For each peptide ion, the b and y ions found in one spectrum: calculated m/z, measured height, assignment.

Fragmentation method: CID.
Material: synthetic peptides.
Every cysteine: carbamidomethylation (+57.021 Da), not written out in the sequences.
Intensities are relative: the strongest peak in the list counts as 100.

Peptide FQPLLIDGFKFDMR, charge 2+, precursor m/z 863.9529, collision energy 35
276.134 3 b2
306.159 24 y2
373.187 1 b3
421.186 2 y3
486.271 2 b4
508.237 1 y8²⁺
564.779 2 y9²⁺
568.255 5 y4
580.329 1 b10²⁺
599.355 5 b5
621.321 3 y10²⁺
696.350 4 y5
711.377 1 b12²⁺
712.439 5 b6
726.389 100 y12²⁺
790.419 4 y13²⁺
827.466 11 b7
843.418 4 y6
884.488 2 b8
900.440 24 y7
1015.467 18 y8
1031.556 3 b9
1128.551 20 y9
1159.651 1 b10
1241.635 10 y10
1306.719 1 b11
1354.719 1 y11
1421.746 31 b12
1451.771 20 y12
1552.787 2 b13
1579.830 1 y13

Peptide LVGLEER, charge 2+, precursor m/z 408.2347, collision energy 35
175.119 1 y1
213.160 28 b2
270.181 2 b3
302.158 1 y5²⁺
304.162 3 y2
351.693 1 y6²⁺
383.265 3 b4
433.204 8 y3
512.308 2 b5
546.288 2 y4
603.310 100 y5
641.350 1 b6
702.378 3 y6

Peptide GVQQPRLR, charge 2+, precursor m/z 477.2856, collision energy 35
157.097 27 b2
175.119 53 y1
271.182 23 y4²⁺
285.156 52 b3
288.203 31 y2
333.688 1 b6²⁺
335.211 19 y5²⁺
390.230 18 b7²⁺
399.241 81 y6²⁺
413.214 16 b4
444.304 7 y3
448.775 19 y7²⁺
510.267 2 b5
541.357 100 y4
666.368 46 b6
669.415 28 y5
779.452 75 b7
797.474 49 y6

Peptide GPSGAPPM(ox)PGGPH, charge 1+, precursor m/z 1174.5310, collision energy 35
367.172 2 y4
464.225 14 y5
611.261 5 y6
708.313 8 y7
711.313 18 b8
805.366 100 y8
808.366 2 b9
865.387 6 b10
876.403 11 y9
922.409 24 b11
933.425 33 y10
1019.461 5 b12
1020.457 72 y11
1117.510 6 y12

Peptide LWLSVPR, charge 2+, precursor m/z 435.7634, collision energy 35
175.119 1 y1
229.640 1 y4²⁺
272.172 27 y2
286.182 1 y5²⁺
300.171 78 b2
371.240 7 y3
379.221 4 y6²⁺
413.255 19 b3
458.272 42 y4
500.287 3 b4
571.356 100 y5
599.355 2 b5
696.408 1 b6
757.436 3 y6

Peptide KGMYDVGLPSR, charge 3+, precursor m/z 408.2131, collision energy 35
159.086 1 b3²⁺
175.119 5 y1
180.106 20 y3²⁺
186.124 1 b2
236.648 4 y4²⁺
262.151 6 y2
265.158 8 y5²⁺
298.131 3 b5²⁺
314.692 3 y6²⁺
347.665 12 b6²⁺
359.204 100 y3
372.206 4 y7²⁺
376.176 18 b7²⁺
432.718 79 b8²⁺
453.738 1 y8²⁺
472.288 6 y4
480.228 2 b4
481.244 1 b9²⁺
519.258 1 y9²⁺
524.760 1 b10²⁺
529.309 24 y5
547.769 4 y10²⁺
595.254 14 b5
628.378 1 y6
694.323 12 b6
743.405 1 y7
751.344 41 b7
864.428 9 b8
906.468 1 y8
961.481 1 b9

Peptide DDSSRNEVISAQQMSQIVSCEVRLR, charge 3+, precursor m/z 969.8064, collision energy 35
272.190 2 y4²⁺
281.117 1 b5²⁺
288.203 3 y2
318.093 2 b3
336.711 2 y5²⁺
338.138 2 b6²⁺
405.125 2 b4
416.727 4 y6²⁺
444.304 3 y3
452.194 2 b8²⁺
460.243 7 y7²⁺
508.736 1 b9²⁺
509.777 9 y8²⁺
543.373 13 y4
552.252 3 b10²⁺
561.226 8 b5
566.319 8 y9²⁺
587.770 52 b11²⁺
630.348 7 y10²⁺
672.415 7 y5
673.864 10 y11²⁺
675.269 8 b6
715.829 10 b13²⁺
739.384 13 y12²⁺
781.349 13 b14²⁺
803.414 17 y13²⁺
804.312 34 b7
824.865 10 b15²⁺
832.446 12 y6
867.443 21 y14²⁺
888.894 17 b16²⁺
902.961 98 y15²⁺
903.380 81 b8
919.478 25 y7
945.437 11 b17²⁺
946.477 75 y16²⁺
994.971 10 b18²⁺
1003.020 49 y17²⁺
1016.464 44 b9
1018.546 15 y8
1038.487 6 b19²⁺
1052.554 100 y18²⁺
1103.496 24 b10
1117.075 41 y19²⁺
1118.502 9 b20²⁺
1131.630 11 y9
1174.096 47 y20²⁺
1174.533 71 b11
1183.023 3 b21²⁺
1232.558 6 b22²⁺
1252.147 6 y21²⁺
1259.689 6 y10
1295.663 11 y22²⁺
1302.592 19 b12
1310.608 36 b23²⁺
1346.721 7 y11
1367.150 12 b24²⁺
1396.693 5 y24²⁺
1430.651 8 b13
1477.761 3 y12
1561.691 5 b14
1605.820 2 y13
1648.723 7 b15
1733.879 1 y14
1776.782 2 b16
1804.916 1 y15
1889.866 1 b17
1891.948 1 y16
1988.934 1 b18

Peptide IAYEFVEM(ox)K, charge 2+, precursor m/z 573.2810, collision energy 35
185.128 14 b2
261.633 1 y4²⁺
294.148 10 y2
335.167 1 y5²⁺
348.192 10 b3
399.689 1 y6²⁺
423.191 19 y3
477.234 19 b4
481.220 75 y7²⁺
516.739 3 y8²⁺
522.259 22 y4
624.303 9 b5
669.328 52 y5
723.371 17 b6
798.370 34 y6
852.414 6 b7
961.434 100 y7
999.449 7 b8
1032.471 14 y8